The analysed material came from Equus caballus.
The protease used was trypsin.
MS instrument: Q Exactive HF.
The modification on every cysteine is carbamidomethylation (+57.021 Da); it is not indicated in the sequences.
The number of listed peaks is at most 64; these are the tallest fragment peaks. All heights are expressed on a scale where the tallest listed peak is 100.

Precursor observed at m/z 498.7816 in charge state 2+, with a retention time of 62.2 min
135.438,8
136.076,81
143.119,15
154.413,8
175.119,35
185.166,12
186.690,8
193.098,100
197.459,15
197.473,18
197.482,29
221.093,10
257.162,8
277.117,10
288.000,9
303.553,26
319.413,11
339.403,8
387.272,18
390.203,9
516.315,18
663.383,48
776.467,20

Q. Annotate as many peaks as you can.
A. y1 +R (175.119) | y3 +LV (387.272) | y4 +E (516.315) | y5 +F (663.383) | y6 +L (776.467) | b2 +GY (221.093) | y2-NH3 (257.162) | a2 (193.098) | internal FE (277.117) | internal LFE (390.203) | Imm-Y (136.076)

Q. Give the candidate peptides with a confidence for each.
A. GYLFELVR (99%)

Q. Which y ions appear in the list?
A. y1, y3, y4, y5 and y6.

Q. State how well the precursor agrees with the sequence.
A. Calculated m/z: 498.7793; error: +4.6 ppm.

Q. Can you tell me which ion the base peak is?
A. The ion observed at m/z 193.098 is a2. It represents the first 2 residues (GY), charge 1+, minus CO.

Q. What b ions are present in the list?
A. b2.